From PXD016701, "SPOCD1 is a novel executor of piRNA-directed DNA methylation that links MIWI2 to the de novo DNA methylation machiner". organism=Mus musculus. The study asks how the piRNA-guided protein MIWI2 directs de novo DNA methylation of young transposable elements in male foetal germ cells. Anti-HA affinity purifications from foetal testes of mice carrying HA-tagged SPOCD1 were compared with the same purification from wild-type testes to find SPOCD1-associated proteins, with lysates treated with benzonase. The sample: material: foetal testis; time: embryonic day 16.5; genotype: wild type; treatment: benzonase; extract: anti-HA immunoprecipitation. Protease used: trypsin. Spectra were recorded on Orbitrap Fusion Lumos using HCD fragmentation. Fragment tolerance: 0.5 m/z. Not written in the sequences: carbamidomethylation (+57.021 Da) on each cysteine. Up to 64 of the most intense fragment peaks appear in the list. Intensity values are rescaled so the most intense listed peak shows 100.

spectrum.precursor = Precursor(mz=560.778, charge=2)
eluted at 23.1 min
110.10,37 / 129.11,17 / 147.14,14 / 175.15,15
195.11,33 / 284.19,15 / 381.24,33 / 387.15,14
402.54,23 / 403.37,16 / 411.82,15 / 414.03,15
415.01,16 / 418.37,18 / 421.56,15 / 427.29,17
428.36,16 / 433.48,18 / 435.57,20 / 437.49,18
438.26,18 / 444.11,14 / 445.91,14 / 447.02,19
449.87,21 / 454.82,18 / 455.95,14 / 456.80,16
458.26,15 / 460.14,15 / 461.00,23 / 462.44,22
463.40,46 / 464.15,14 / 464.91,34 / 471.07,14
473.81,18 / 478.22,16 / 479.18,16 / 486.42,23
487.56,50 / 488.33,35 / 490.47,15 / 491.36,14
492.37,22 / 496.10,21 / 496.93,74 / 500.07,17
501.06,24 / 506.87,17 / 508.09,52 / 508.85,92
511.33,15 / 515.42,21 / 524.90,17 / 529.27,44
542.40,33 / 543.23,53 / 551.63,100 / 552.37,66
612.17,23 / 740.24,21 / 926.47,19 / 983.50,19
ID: HGSSQDKPHK
Confidence: 99%
Other possibilities: none in contention
Molecular formula: C46H73N17O16 | Share of listed intensity explained: 25% | Bonds covered: 7 of 9 | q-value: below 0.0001 | Precursor neutral mass: 1119.541 Da | Order not fixed by the main ion series: S3-Q5
Explained peaks: precursor-18^2 551.63, b5 496.93, b2 195.11, y3 381.24, b6 612.17, y9^2 or y4-17 492.37, b7 740.24, y8 926.47, y9 983.50, y1-18 129.11, b5-18 479.18, y2 284.19, y1 147.14